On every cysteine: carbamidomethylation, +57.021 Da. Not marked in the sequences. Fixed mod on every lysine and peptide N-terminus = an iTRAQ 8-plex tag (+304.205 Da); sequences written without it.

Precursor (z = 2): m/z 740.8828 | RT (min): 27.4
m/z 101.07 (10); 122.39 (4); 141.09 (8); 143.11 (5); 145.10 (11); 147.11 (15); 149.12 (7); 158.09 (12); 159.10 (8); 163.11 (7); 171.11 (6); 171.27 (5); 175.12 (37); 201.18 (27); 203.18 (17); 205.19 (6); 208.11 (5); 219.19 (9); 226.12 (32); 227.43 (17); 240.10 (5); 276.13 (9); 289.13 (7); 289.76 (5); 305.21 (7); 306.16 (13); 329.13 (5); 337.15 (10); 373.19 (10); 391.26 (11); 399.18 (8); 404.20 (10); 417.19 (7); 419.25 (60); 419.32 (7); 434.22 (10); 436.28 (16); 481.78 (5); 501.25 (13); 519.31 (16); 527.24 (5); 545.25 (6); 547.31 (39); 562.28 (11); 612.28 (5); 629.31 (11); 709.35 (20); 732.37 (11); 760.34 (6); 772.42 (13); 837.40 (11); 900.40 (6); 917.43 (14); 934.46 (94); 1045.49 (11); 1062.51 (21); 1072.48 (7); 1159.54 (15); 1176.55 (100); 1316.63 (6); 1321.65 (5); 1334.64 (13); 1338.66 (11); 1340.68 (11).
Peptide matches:
1. NQPQFQQMR - 0.99
Chemical formula: C56[13C]7H101N20[15N]O18S; Theoretical neutral mass: 1479.7559 Da; Mass error: -3.3 ppm; Backbone bonds with an ion: 8 of 8; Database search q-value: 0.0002; Observed mass: 1479.751 Da; Stretches of unproven order: none
What each peak is:
m/z 101.07 (10) "immonium Q"; 122.39 (4) "none"; 141.09 (8) "none"; 143.11 (5) "none"; 145.10 (11) "none"; 147.11 (15) "none"; 149.12 (7) "none"; 158.09 (12) "y1-NH3"; 159.10 (8) "none"; 163.11 (7) "none"; 171.11 (6) "none"; 171.27 (5) "none"; 175.12 (37) "y1"; 201.18 (27) "none"; 203.18 (17) "none"; 205.19 (6) "none"; 208.11 (5) "none"; 219.19 (9) "none"; 226.12 (32) "int(QP)"; 227.43 (17) "none"; 240.10 (5) "none"; 276.13 (9) "int(QF)"; 289.13 (7) "y2-NH3"; 289.76 (5) "none"; 305.21 (7) "none"; 306.16 (13) "y2"; 329.13 (5) "none"; 337.15 (10) "none"; 373.19 (10) "int(PQF)"; 391.26 (11) "a1"; 399.18 (8) "none"; 404.20 (10) "int(QFQ)"; 417.19 (7) "y3-NH3"; 419.25 (60) "b1"; 419.32 (7) "none"; 434.22 (10) "y3"; 436.28 (16) "none"; 481.78 (5) "none"; 501.25 (13) "int(QPQF)"; 519.31 (16) "a2"; 527.24 (5) "none"; 545.25 (6) "y4-NH3"; 547.31 (39) "b2"; 562.28 (11) "y4"; 612.28 (5) "none"; 629.31 (11) "int(PQFQQ)"; 709.35 (20) "y5"; 732.37 (11) "p-NH3^2+"; 760.34 (6) "none"; 772.42 (13) "b4"; 837.40 (11) "y6"; 900.40 (6) "none"; 917.43 (14) "y7-NH3"; 934.46 (94) "y7"; 1045.49 (11) "y8-NH3"; 1062.51 (21) "y8"; 1072.48 (7) "none"; 1159.54 (15) "none"; 1176.55 (100) "none"; 1316.63 (6) "none"; 1321.65 (5) "none"; 1334.64 (13) "none"; 1338.66 (11) "none"; 1340.68 (11) "none".

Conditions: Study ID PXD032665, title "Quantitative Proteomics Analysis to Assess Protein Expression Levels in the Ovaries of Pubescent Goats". Species sampled: Capra hircus. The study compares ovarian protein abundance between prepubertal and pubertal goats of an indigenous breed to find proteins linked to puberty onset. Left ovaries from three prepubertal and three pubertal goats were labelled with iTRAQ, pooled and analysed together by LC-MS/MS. Conditions of this sample: strain: Anhui white goat; material: ovary; itraq mix: prepubertal and pubertal ovaries. The peptides come from proteins digested with trypsin. The spectra were recorded on Q Exactive HF.